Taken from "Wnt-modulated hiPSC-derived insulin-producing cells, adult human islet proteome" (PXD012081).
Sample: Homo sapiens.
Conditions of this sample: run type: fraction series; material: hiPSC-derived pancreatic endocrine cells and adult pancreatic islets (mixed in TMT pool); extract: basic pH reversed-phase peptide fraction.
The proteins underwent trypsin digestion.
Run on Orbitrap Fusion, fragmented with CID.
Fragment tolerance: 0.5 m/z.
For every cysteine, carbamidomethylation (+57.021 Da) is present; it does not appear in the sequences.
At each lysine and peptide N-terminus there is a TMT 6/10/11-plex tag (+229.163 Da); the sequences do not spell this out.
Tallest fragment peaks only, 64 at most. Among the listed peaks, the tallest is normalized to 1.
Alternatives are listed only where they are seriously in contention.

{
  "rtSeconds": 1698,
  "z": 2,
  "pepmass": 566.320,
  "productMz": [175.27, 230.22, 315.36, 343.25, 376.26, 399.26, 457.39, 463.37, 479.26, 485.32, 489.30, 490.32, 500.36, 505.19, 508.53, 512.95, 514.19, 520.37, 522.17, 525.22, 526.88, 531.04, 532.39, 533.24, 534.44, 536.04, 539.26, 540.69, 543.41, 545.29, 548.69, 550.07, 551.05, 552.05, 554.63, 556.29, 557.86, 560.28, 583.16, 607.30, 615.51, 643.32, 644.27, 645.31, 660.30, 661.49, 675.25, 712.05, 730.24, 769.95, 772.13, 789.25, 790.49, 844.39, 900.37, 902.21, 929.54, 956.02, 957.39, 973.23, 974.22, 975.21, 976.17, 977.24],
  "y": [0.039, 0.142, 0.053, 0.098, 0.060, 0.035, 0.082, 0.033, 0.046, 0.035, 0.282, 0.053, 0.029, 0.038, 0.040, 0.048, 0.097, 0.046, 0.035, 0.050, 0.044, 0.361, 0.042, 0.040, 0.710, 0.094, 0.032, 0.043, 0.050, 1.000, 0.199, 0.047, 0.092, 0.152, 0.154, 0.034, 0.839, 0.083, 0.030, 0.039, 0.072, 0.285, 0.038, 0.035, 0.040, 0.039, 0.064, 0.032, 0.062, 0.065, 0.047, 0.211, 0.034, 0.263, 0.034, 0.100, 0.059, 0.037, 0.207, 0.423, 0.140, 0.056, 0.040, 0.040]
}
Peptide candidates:
#1 LNGESNLR (99%)
PTMs: only the fixed ones
Chemical formula: C44[13C]4H83N14[15N]O16
Intensity explained: 23%
Taxon: Homo sapiens
Observed mass: 1130.625 Da
Stretches of unproven order: none
Fragment assignments:
175.27  y1
489.30  y4
675.25  y6
789.25  y7
343.25  b1
457.39  b2
514.19  b3
643.32  b4
730.24  b5
844.39  b6
957.39  b7
315.36  a1
490.32  y4 M+1
644.27  b4 M+1